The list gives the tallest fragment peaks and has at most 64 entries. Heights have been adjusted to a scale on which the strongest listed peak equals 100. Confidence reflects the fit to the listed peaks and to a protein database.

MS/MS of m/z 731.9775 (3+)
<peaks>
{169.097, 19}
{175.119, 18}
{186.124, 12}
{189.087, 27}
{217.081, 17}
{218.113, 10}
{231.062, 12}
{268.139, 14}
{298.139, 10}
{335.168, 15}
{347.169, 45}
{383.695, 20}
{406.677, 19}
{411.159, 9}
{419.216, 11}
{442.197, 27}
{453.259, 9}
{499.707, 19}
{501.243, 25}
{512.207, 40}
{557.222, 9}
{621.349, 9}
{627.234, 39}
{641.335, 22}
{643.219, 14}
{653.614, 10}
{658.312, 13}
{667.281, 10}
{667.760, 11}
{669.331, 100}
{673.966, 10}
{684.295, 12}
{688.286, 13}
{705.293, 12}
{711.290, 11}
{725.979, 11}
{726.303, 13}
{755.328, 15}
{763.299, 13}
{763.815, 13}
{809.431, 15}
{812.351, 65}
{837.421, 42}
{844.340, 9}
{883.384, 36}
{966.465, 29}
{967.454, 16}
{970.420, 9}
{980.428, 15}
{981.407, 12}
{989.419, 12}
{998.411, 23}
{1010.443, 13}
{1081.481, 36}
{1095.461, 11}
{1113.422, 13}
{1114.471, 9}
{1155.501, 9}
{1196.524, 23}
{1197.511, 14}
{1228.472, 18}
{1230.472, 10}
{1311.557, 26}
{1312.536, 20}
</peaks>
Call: not identified
Precursor neutral mass: 2192.911 Da

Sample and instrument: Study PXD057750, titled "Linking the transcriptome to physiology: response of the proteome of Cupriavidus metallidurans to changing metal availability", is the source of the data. Species: Cupriavidus metallidurans CH34. Experimental condition: medium: Tris-buffered mineral salt medium with sodium gluconate. Digest: trypsin. Instrument: Orbitrap Exploris 480, HCD.